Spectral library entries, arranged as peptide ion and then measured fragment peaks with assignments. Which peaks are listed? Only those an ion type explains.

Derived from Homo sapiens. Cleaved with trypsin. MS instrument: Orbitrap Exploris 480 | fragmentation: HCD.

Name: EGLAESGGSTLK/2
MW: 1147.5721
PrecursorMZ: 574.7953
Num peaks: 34
129.1022 11 y1-H2O
130.0864 6 y1-NH3
143.1179 7 int(GL-CO)
147.1128 15 y1
157.1335 11 int(LA-CO)
159.0763 6 a2
169.0608 20 b2-H2O
171.1125 5 int(GL)
173.0921 9 int(AE-CO)
185.1285 12 int(LA)
187.0713 60 b2
201.0868 27 int(AE)
202.0842 3 int(SGG)
242.1506 4 int(GLA)
260.1969 11 y2
272.1608 7 a3
282.1447 42 b3-H2O
300.1552 25 b3
314.1703 3 int(LAE)
353.1817 16 b4-H2O
361.2440 10 y3
371.1918 4 b4
416.2132 3 y9-H2O++
448.2769 6 y4
505.2984 8 y5
562.3198 34 y6
631.3402 7 y7-H2O
649.3512 100 y7
760.3826 25 y8-H2O
778.3937 77 y8
831.4192 9 y9-H2O
849.4307 88 y9
962.5179 7 y10
1019.5337 5 y11
How sure: 99%

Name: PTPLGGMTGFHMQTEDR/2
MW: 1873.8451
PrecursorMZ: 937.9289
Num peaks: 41
171.1124 22 a2
175.1183 30 y1
181.0971 13 b2-H2O
183.1492 27 int(PL-CO)
199.1077 21 b2
211.1436 12 int(PL)
268.1652 9 a3
278.1490 11 b3-H2O
290.1472 14 y2
312.1929 3 int(TPL)
325.1868 6 int(PLGG)
409.2421 4 b4
419.1905 5 y3
456.2261 7 int(PLGGM)
520.2365 9 y4
557.2758 4 int(PLGGMT)
611.2700 5 y10++
648.2931 12 y5
676.7850 5 y11++
705.2893 3 y12++
725.2970 4 y13-NH3++
733.8109 36 y13++
779.3325 20 y6
790.3536 17 y14++
829.8754 12 y15-H2O++
838.8776 100 y15++
880.9033 5 y16-NH3++
889.3983 11 y16++
889.9014 16 y16++ iso1
899.3816 4 y7-NH3
916.3964 26 y7
929.4273 4 precursor-NH3++
1063.4686 8 y8
1120.4873 26 y9
1221.5338 32 y10
1352.5580 9 y11
1409.6052 18 y12
1466.6161 45 y13
1579.6951 11 y14
1580.7013 12 y14 iso1
1676.7440 19 y15
How sure: 99%